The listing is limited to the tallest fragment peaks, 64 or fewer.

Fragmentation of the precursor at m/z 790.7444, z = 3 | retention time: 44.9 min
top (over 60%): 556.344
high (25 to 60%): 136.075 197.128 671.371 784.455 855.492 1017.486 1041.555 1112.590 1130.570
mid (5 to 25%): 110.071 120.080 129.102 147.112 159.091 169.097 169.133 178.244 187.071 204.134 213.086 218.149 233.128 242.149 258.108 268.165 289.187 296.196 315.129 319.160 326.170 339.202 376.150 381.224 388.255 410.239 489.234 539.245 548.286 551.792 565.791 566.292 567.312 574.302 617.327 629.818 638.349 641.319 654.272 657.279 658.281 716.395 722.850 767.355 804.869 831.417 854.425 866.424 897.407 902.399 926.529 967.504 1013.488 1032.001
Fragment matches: 129.102 (y1-H2O), 136.075 (Imm-Y), 147.112 (y1), 169.097 (int. PA), 187.071 (int. GE), 213.086 (int. PD), 218.149 (y2), 233.128 (a2), 242.149 (int. LQ), 258.108 (int. ADA), 268.165 (int. PAV), 289.187 (y3), 315.129 (int. QAD), 326.170 (int. PDL), 339.202 (int. PAVA), 376.150 (b3), 388.255 (y4), 410.239 (int. PAVAA), 489.234 (b4), 548.286 (y12-NH3^2), 556.344 (y6), 565.791 (b10^2), 566.292 (b10^2 M+1), 617.327 (b5), 629.818 (b11^2), 671.371 (y7), 716.395 (b6), 722.850 (b13^2), 784.455 (y8), 831.417 (b7), 855.492 (y9), 926.529 (y10), 1017.486 (b9), 1041.555 (y11), 1112.590 (y12), 1130.570 (b10)
Hits:
1. YPDLKVDGELQADAALDPAVAAK, near certain
Mods: none
Elemental formula: C105H168N26O36
Calculated mass: 2369.2115 Da
Share of listed intensity explained: 70%
Bond coverage: 18 of 22
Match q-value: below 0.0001
Measured neutral mass: 2369.211 Da
Order taken from the database: Y1-D3, G8-E9, P18-A19

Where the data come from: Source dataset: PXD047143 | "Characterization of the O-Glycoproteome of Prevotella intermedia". Sample species: Prevotella intermedia ATCC 25611 = DSM 20706. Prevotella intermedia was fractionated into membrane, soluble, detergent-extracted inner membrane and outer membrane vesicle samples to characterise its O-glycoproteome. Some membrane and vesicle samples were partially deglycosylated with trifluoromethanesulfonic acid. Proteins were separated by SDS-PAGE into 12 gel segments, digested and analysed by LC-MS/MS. The sample: strain: ATCC 25611. enzyme=trypsin. Run on Orbitrap Fusion Lumos.